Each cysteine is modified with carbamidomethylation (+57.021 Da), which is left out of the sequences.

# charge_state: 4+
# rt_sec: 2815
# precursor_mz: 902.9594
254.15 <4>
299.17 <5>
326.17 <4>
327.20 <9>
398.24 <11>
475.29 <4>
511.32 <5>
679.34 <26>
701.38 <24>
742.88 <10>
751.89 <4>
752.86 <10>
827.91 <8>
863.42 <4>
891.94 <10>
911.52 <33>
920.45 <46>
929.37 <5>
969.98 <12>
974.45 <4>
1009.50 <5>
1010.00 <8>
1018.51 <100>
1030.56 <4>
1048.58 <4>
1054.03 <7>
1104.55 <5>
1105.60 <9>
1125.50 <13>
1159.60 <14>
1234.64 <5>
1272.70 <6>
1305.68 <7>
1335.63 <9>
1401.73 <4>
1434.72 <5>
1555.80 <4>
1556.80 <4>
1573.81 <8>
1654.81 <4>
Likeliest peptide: VLNALDEKFELETAPVGGAGYEAEGHPLPENTLK
Estimated confidence: very strong
Other candidates: none close
Modifications: none; Molecular formula: C161H250N40O54; Theoretical neutral mass: 3607.8046 Da; Matched intensity: 89%; Backbone bonds with an ion: 21 of 33; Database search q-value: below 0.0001; From protein: 3-isopropylmalate dehydrogenase (leuB3, Q0K8H0); Position in protein: 22-55; Species: Cupriavidus necator
Ion assignments:
- internal PVG, 254.15
- internal LNA, 299.17
- b3, 327.20
- b4, 398.24
- y4, 475.29
- b5, 511.32
- y20^3, 679.34
- y6, 701.38
- b13-H2O^2, 742.88
- b13^2, 751.89
- y15^2, 827.91
- y16^2, 863.42
- y17^2, 891.94
- y8, 911.52
- y18^2, 920.45
- y19^2, 969.98
- y20-H2O^2, 1009.50
- y20-NH3^2, 1010.00
- y20^2, 1018.51
- b9, 1030.56
- y9, 1048.58
- y21^2, 1054.03
- y22^2, 1104.55
- y10, 1105.60
- b10, 1159.60
- y11, 1234.64
- y12, 1305.68
- b12, 1401.73
- y13, 1434.72
- b14-H2O, 1555.80
- b14-H2O isotope, 1556.80
- b14, 1573.81
- y15, 1654.81

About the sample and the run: Taxonomy: Cupriavidus necator H16. Sample conditions: strain: H16 (DSM 428); genome: GCA_000009285.2; material: whole cells; setting: chemostat steady state; medium: minimal medium, ammonium limitation (fructose carbon source); dilution rate: 0.25 per hour. Peptides were produced with trypsin as the protease. Fragmentation by HCD; spectra measured on Q Exactive HF.